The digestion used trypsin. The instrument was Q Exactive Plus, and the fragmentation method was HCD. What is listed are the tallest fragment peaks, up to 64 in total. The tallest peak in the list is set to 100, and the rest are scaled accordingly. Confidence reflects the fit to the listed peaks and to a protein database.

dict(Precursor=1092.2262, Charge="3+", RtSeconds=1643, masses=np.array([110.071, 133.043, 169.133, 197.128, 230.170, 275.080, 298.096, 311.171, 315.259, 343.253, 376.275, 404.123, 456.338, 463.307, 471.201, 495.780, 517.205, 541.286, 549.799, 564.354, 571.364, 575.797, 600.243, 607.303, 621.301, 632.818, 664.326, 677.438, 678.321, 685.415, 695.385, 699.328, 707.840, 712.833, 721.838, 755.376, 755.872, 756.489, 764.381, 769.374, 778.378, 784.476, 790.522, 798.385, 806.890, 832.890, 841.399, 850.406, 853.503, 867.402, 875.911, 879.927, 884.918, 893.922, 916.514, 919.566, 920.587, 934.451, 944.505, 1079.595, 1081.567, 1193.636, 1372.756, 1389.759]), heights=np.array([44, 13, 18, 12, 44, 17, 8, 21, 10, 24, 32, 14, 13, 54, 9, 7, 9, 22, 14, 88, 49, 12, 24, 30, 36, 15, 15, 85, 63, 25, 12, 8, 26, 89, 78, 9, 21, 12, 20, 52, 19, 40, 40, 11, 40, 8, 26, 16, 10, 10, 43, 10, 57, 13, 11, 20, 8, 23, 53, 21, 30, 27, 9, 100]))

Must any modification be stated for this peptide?
Yes. To report: a TMT 6/10/11-plex tag on the N-terminus, carbamidomethylation on C6, carbamidomethylation on C8, carbamidomethylation on C19 and a TMT 6/10/11-plex tag on K25.

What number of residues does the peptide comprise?
25 amino acid residues.

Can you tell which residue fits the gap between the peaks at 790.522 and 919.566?
The observed gap, 129.044, agrees with the residue mass of glutamate (E), 129.043.

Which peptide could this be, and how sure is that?
[TMT6plex]-LIDNVC[Carbamidomethyl]HC[Carbamidomethyl]NSIGSSVPVNC[Carbamidomethyl]EILTSK[TMT6plex] (confidence 0.99)

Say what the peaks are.
1389.759: y10, 712.833: b10-18^2, 564.354: y3, 677.438: y4, 721.838: b10^2, 678.321: b9^2, 884.918: b14-18^2, 463.307: y2, 944.505: b6, 769.374: b11-18^2, 571.364: b3, 230.170: cleaved tag, 110.071: Imm-H, 784.476: b5, 790.522: y5, 806.890: b12^2, 621.301: b8^2, 376.275: y1, 1081.567: b7, 1193.636: y8, 841.399: b13-18^2, 600.243: internal PVNC[Carbamidomethyl]E, 343.253: b1, 934.451: b15-18^2, 541.286: b7^2, 311.171: internal PVN, 1079.595: y7, 919.566: y6, 778.378: b11^2, 169.133: internal VP-28, 275.080: internal C[Carbamidomethyl]N, 850.406: b13^2, 404.123: internal NC[Carbamidomethyl]E, 133.043: Imm-C(cam), 893.922: b14^2, 456.338: b2, 197.128: internal VP, 695.385: y10^2, 798.385: b12-17^2, 916.514: a6, 315.259: a1, 517.205: internal NC[Carbamidomethyl]EI, 471.201: internal PVNC[Carbamidomethyl], 298.096: internal C[Carbamidomethyl]H

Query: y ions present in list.
y1, y2, y3, y4, y5, y6, y7, y8 and y10.